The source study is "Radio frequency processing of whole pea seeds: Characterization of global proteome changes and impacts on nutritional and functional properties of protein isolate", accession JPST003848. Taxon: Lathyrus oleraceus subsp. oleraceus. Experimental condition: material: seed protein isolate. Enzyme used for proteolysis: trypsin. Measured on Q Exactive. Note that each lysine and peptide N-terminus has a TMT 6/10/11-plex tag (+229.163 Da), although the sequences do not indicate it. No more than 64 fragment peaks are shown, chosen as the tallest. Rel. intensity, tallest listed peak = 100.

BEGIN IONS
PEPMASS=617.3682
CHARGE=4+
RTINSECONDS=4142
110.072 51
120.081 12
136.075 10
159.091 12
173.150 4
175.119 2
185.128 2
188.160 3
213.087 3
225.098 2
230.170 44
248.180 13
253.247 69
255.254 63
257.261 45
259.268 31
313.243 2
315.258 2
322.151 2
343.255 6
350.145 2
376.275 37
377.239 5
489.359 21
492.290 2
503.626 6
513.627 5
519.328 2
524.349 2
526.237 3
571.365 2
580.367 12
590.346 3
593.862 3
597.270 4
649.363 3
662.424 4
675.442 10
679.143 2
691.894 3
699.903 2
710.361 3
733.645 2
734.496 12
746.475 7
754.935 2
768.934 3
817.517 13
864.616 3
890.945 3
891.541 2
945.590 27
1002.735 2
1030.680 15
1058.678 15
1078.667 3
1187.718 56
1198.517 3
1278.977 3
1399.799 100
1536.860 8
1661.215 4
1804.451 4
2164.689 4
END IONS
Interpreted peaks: 1399.799 [b8+] | 1187.718 [b6+] | 110.072 [imm H] | 230.170 [whole tag] | 376.275 [y1+] | 945.590 [b4+] | 489.359 [y2+] | 1030.680 [a5+] | 1058.678 [b5+] | 817.517 [y5+] | 734.496 [b2+] | 159.091 [imm W] | 120.081 [imm F] | 675.442 [y3+] | 1536.860 [b9+] | 746.475 [y4+] | 377.239 [b1+] | 768.934 [b9++] | 691.894 [b8-NH3++] | 213.087 [PD internal] | 350.145 [PDH internal] | 185.128 [LA internal]
What it could be:
- FKPNLEPDHLAAWLK, confident
PTMs: only the fixed ones
Elemental formula: C109[13C]12H187N24[15N]3O27
Calculated monoisotopic mass: 2465.4403 Da
Specificity: one end was not made by the enzyme
Order not fixed by the main ion series: P3-N4, P7-D8